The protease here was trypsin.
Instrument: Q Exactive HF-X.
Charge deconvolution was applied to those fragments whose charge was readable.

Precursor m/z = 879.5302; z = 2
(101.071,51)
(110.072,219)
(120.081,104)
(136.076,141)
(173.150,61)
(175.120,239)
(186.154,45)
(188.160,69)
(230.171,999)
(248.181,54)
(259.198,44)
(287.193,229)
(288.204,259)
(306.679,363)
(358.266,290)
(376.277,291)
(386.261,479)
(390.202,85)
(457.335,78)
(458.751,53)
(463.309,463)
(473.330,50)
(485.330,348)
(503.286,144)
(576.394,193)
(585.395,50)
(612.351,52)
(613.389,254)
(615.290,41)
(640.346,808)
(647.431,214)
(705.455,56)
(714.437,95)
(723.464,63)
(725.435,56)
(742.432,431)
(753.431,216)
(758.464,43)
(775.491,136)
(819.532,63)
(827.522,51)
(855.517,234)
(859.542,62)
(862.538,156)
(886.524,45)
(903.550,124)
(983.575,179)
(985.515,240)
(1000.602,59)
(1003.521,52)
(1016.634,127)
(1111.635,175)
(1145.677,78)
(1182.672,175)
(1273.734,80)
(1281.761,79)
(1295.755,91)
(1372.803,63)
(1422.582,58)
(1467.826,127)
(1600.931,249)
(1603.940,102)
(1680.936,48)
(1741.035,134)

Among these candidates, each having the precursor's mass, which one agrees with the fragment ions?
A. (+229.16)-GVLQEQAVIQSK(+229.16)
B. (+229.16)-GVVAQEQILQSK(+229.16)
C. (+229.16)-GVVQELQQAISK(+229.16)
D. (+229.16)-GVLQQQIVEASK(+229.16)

Candidate C, (+229.16)-GVVQELQQAISK(+229.16). The number of matched b and y ions is 6 for A, 8 for B, 20 for C and 6 for D.

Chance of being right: 99%
Fragment assignments:
376.277 → y1
463.309 → y2
576.394 → y3
647.431 → y4
775.491 → y5
903.550 → y6
1016.634 → y7
1145.677 → y8
1273.734 → y9
1372.803 → y10
287.193 → b1
386.261 → b2
485.330 → b3
613.389 → b4
742.432 → b5
855.517 → b6
983.575 → b7
1111.635 → b8
1182.672 → b9
1295.755 → b10
758.464 → y5-17
886.524 → y6-17
259.198 → a1
358.266 → a2
457.335 → a3
585.395 → a4
714.437 → a5
827.522 → a6
101.071 → immonium Q
230.171 → cleaved tag